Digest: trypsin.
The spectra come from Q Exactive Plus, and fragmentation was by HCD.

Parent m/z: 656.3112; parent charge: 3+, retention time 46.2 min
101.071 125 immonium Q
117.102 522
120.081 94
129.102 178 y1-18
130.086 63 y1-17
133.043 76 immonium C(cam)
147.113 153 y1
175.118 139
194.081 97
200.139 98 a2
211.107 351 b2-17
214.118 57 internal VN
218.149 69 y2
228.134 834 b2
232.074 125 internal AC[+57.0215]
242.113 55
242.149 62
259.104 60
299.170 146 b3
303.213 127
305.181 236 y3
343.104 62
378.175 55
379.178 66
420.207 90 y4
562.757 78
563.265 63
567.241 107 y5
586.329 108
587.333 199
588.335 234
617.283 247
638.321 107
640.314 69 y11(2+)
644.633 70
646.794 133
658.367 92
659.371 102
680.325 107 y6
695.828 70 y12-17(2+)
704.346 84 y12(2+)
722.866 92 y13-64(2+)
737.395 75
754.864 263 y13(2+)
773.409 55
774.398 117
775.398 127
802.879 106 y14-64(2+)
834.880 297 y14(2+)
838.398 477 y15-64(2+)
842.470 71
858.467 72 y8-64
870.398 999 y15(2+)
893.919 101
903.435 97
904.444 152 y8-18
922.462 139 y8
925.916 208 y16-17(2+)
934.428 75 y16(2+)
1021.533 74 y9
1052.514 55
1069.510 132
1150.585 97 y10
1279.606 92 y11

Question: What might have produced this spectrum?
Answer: {"VQAC[+57.0215]TQEEVNKIM[+15.9949]DSAK": "99%"}

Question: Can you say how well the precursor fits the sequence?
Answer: Using the theoretical m/z of 656.3118, one obtains an error of -0.9 ppm.

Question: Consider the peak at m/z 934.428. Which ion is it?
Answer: The ion y16(2+) gives the peak at m/z 934.428; it corresponds to the last 16 residues (QACTQEEVNKIMDSAK), charge 2+.

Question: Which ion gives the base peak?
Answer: m/z 870.398 is assigned as y15(2+), that is, the last 15 residues (ACTQEEVNKIMDSAK), charge 2+.

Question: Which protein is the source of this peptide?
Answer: NADP-dependent glyceraldehyde-3-phosphate dehydrogenase (AXG93_3128s1080, A0A176WFT8), residues 47 to 63 (other genes whose proteins hold it: 1).